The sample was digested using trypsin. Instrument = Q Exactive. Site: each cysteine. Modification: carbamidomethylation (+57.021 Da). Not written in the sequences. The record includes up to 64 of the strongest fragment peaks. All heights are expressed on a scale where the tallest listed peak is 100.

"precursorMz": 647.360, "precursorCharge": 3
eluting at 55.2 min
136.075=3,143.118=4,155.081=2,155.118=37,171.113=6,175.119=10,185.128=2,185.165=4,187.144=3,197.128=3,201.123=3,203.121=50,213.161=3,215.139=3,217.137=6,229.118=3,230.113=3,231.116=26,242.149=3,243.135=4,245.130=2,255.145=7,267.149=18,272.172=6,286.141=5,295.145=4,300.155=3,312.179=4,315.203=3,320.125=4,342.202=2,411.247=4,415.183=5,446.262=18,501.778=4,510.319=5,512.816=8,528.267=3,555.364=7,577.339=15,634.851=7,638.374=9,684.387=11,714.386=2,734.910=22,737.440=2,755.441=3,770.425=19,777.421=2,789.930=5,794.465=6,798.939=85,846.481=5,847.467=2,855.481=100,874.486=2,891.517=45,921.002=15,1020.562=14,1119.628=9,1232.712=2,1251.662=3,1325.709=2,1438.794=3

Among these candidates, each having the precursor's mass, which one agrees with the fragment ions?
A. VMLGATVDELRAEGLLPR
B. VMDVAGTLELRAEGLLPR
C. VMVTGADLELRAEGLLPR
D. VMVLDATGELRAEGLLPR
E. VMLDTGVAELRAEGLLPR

Candidate A, VMLGATVDELRAEGLLPR.

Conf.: very high, 99%
Matched peaks:
143.118 → int(LG-CO)
171.113 → int(LG)
175.119 → y1
201.123 → int(TV)
203.121 → a2
215.139 → int(EL-CO)
217.137 → int(ML-CO)
230.113 → int(GAT)
231.116 → b2
242.149 → int(LGA)
243.135 → int(EL)
245.130 → int(ML)
255.145 → y2-NH3
272.172 → y2
300.155 → int(EGL)
512.816 → y9++
555.364 → y5
577.339 → y10++
634.851 → y11++
684.387 → y12++
734.910 → y13++
755.441 → y7
770.425 → y14++
789.930 → y15-H2O++
798.939 → y15++
846.481 → y16-H2O++
855.481 → y16++
921.002 → y17++
1251.662 → y11-NH3
Probably mixed in: FFDGLELVEPGVQVVHR (3+), giving b2 295.145, y2 312.179, y3 411.247, y4 510.319, y5 638.374, y6 737.440, y7 794.465, y8 891.517, y9 1020.562, y10 1119.628, y11 1232.712